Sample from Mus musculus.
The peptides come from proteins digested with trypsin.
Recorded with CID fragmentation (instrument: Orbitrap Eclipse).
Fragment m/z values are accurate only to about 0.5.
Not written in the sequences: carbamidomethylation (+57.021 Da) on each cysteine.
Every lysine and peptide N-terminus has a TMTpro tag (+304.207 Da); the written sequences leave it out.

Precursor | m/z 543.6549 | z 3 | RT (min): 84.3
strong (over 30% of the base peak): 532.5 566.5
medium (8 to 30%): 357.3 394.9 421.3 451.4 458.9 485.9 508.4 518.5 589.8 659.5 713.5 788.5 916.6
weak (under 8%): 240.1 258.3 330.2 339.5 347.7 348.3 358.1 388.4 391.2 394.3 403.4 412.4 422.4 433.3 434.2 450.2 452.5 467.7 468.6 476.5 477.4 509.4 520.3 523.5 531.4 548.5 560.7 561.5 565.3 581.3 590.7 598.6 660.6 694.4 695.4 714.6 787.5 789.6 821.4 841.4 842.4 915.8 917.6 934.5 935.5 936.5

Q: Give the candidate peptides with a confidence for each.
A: QLLEQFDK
Confidence in the match: almost certain, 99%

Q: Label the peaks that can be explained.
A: 357.3: y3^2+; 394.9: b4^2+; 421.3: y4^2+; 433.3: b1; 434.2: b1 13C; 451.4: y1; 452.5: y1 13C; 458.9: b5^2+; 485.9: y5^2+; 518.5: a2; 532.5: b6^2+; 566.5: y2; 589.8: b7^2+ or y7-H2O^2+; 659.5: b3; 660.6: b3 13C; 713.5: y3; 714.6: y3 13C; 788.5: b4; 789.6: b4 13C; 916.6: b5; 917.6: b5 13C